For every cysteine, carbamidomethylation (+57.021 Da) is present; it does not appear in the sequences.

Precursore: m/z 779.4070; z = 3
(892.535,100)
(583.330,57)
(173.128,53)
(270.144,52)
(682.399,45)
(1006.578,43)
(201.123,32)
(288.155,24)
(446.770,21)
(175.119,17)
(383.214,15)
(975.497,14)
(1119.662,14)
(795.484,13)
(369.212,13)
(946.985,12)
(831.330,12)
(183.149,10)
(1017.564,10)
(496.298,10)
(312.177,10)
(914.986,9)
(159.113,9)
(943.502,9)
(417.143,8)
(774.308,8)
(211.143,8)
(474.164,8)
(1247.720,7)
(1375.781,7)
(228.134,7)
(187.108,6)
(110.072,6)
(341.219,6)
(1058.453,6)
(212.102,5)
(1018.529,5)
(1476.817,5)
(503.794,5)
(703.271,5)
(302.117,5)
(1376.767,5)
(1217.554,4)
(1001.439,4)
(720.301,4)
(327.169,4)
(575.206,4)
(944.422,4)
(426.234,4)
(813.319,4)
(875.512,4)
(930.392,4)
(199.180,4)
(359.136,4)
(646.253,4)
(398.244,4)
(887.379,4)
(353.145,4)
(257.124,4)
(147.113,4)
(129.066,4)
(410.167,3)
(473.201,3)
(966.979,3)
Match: SLSVGPGM[Oxidation]DTGAQINPLVSLAHR 99%
Mods: oxidation on M8
Elemental formula: C99H166N30O33S
Theoretical neutral mass: 2335.1954 Da
Intensity explained: 85%
Cleavages seen: 17 of 22
Peak labels: 175.119 y1+ +R; 312.177 y2+ +H; 383.214 y3+ +A; 496.298 y4+ +L; 583.330 y5+ +S; 682.399 y6+ +V; 795.484 y7+ +L; 398.244 y7++; 892.535 y8+ +P; 446.770 y8++; 1006.578 y9+ +N; 503.794 y9++; 1119.662 y10+ +I; 1247.720 y11+ +Q; 1375.781 y13+ +GA; 1476.817 y14+ +T; 946.985 y18++; 975.497 y19++ +G; 201.123 b2+ +SL; 288.155 b3+ +S; 1217.554 b13+; 875.512 y8-NH3+; 914.986 y18-CH4SO++; 943.502 y19-CH4SO++; 966.979 y19-NH3++; 270.144 b3-H2O+; 369.212 b4-H2O+; 426.234 b5-H2O+; 173.128 a2+; 129.066 internal GA; 159.113 internal SV-CO; 183.149 internal PL-CO; 187.108 internal SV; 211.143 internal PL; 212.102 internal NP; 228.134 internal IN; 257.124 internal GAQ; 302.117 internal PGM[Oxidation]; 359.136 internal GPGM[Oxidation]; 417.143 internal PGM[Oxidation]D; 110.072 Imm-H

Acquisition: Protein digestion was performed with trypsin. Spectra were acquired by HCD fragmentation; the instrument was Q Exactive.